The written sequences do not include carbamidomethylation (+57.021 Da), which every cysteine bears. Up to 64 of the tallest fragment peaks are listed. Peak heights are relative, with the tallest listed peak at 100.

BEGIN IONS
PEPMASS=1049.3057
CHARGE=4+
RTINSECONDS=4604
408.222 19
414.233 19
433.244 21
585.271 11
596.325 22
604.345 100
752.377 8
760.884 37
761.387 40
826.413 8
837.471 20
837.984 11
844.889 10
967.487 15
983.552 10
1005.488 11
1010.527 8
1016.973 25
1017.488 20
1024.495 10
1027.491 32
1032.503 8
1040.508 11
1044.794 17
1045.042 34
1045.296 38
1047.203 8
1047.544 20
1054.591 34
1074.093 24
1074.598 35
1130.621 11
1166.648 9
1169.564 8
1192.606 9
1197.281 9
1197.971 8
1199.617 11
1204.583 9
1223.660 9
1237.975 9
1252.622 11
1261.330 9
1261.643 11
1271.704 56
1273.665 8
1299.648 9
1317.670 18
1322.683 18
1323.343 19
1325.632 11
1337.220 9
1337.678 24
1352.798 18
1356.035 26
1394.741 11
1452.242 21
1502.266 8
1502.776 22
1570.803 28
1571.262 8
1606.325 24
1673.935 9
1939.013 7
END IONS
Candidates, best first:
1) KVADALTNAVAHVDDMPNALSALSDLHAHKLRVDPVNFK selected as M+1: 90%
Modified residues: none
Backbone bonds with an ion: 15 of 38
Source protein: Hemoglobin subunit alpha (HBA1, P69905)
Species: Homo sapiens
Neutral mass: 4193.194 Da (M+1 peak)
Stretches of unproven order: K1-V2, A3-D4, A5-V10, P17-A19, S21-D25, L26-A28, H29-D34, P35-V36, N37-K39
Ion assignments: 408.22 -> y3, 414.23 -> b4, 596.33 -> b12 2+, 604.35 -> y5, 752.38 -> b15-NH3 2+, 760.88 -> b15 2+, 761.39 -> b15 2+ isotope, 826.41 -> b16 2+, 837.47 -> y14 2+, 967.49 -> b19 2+, 983.55 -> b10, 1044.79 -> precursor-NH3 4+, 1045.04 -> precursor-NH3 4+ isotope, 1045.30 -> precursor-NH3 4+ 2nd isotope, 1047.20 -> y28 3+, 1047.54 -> y28 3+ isotope, 1054.59 -> b11, 1074.09 -> y19 2+, 1074.60 -> y19 2+ isotope, 1130.62 -> y20 2+, 1197.28 -> b34 3+, 1271.70 -> y23 2+, 1273.67 -> b13-NH3, 1322.68 -> y37 3+, 1337.22 -> y24 2+, 1352.80 -> y11, 1394.74 -> y25 2+, 1452.24 -> y26 2+, 1502.78 -> b15-H2O, 1673.94 -> y14, 1939.01 -> y36-H2O 2+

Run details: Species sampled: Homo sapiens. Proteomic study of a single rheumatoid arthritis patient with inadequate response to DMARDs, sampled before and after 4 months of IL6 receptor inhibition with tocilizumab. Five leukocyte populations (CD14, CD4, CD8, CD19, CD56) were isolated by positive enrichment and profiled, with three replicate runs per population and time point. Recorded for this sample: clinical group: rheumatoid arthritis; material: CD14+ monocytes; method: LC-MS/MS Q Exactive. Cleavage enzyme: trypsin. How were the ions fragmented? By HCD.